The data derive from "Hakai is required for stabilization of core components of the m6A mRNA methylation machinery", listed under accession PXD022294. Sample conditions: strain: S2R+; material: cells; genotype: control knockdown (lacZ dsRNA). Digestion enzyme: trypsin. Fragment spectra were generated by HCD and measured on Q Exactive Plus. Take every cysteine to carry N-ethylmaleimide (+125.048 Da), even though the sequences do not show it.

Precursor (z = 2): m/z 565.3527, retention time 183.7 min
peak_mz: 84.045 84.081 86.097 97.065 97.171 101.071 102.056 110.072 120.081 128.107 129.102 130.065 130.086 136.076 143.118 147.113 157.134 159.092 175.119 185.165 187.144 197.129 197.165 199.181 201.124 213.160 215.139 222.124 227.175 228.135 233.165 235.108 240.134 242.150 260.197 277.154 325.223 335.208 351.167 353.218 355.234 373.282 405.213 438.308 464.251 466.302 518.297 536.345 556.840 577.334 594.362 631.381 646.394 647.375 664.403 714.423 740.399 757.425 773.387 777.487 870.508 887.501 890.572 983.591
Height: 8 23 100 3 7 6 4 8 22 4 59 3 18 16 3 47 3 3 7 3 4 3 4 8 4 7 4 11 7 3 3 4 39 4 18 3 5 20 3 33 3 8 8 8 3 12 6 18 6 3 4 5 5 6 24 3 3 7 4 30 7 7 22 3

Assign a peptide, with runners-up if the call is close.
1. (pyro)-QKLLQYLIK | 0.99

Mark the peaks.
147.113: y1
260.197: y2
373.282: y3
536.345: y4
664.403: y5
777.487: y6
890.572: y7
240.134: b2
353.218: b3
466.302: b4
594.362: b5
757.425: b6
870.508: b7
983.591: b8
129.102: y1-H2O
130.086: y1-NH3
647.375: y5-NH3
222.124: b2-H2O
335.208: b3-H2O
577.334: b5-NH3
740.399: b6-NH3
84.045: a1
325.223: a3
438.308: a4
556.840: prec-NH3 2+
199.181: internal LL-CO
227.175: internal LL
242.150: internal LQ
277.154: internal YL
355.234: internal LLQ
405.213: internal LQY
518.297: internal LLQY
84.081: immonium K-NH3
86.097: immonium L/I
101.071: immonium Q
136.076: immonium Y

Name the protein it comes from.
Proteasome-associated protein ECM29 homolog (CG8858, Q9V677), residues 297 to 305.

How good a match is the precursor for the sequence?
The m/z calculates to 565.3526, so the error is +0.1 ppm.

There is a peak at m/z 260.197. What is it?
m/z 260.197 is y2: the last 2 residues (IK), charge 1+.